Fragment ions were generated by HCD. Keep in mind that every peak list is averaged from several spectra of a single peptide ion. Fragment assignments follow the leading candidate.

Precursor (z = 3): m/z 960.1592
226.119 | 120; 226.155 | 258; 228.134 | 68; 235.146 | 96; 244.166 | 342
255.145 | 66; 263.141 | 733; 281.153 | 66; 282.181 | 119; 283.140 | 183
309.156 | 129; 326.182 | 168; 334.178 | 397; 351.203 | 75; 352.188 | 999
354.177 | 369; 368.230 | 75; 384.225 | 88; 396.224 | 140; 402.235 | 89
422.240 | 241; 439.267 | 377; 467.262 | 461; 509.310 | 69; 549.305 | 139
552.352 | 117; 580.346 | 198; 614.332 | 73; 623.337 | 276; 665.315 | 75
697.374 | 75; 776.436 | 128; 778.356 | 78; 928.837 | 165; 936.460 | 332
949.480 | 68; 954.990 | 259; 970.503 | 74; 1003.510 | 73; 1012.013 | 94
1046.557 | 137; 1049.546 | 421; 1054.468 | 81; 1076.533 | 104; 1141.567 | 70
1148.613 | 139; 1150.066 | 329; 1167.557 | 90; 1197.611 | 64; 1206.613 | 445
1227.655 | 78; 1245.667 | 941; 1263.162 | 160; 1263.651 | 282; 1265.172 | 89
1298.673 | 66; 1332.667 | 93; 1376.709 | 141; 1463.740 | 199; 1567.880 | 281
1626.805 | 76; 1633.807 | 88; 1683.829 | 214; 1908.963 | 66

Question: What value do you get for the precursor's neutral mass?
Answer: Neutral mass: 2877.456 Da; formula: (m/z − 1.00728) × 3.

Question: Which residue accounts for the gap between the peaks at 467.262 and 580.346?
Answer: For a gap of 113.084, the match is leucine or isoleucine (L/I), with residue mass 113.084.

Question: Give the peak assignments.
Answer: y2 +PK (244.17) | y4 +GT (402.24) | y5 +F (549.31) | y7 +NL (776.44) | y8 +C[+57.0215] (936.46) | y9 +L (1049.55) | y10 +V (1148.61) | y11 +P (1245.67) | y11^2+ (623.34) | y12 +M (1376.71) | y13 +S (1463.74) | y14 +Y (1626.81) | y15 +G (1683.83) | y17 +PK (1908.96) | y17^2+ (954.99) | y18^2+ +N (1012.01) | y19^2+ +E (1076.53) | y20^2+ +F (1150.07) | y21^2+ +L (1206.61) | y22^2+ +L (1263.16) | y23^2+ +A (1298.67) | b4 (283.14) | b5 +A (354.18) | b6 +L (467.26) | b7 +L (580.35) | b10 +FEN (970.50) | b16 (1633.81) | y2-H2O (226.16) | y4-H2O (384.23) | y11-H2O (1227.66) | y11-H2O^2+ (614.33) | y21-H2O^2+ (1197.61) | a4 (255.15) | a5 (326.18) | a6 (439.27) | a7 (552.35) | int(GPA) (226.12) | int(NL) (228.13) | int(PAL) (282.18) | int(PVLC[+57.0215]NL) (697.37) | y22^2+ isotope (1263.65)

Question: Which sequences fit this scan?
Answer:
1) AGGPALLFENPKGYSMPVLC[+57.0215]NLFGTPK (near certain)

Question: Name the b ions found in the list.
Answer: b4, b5, b6, b7, b10 and b16.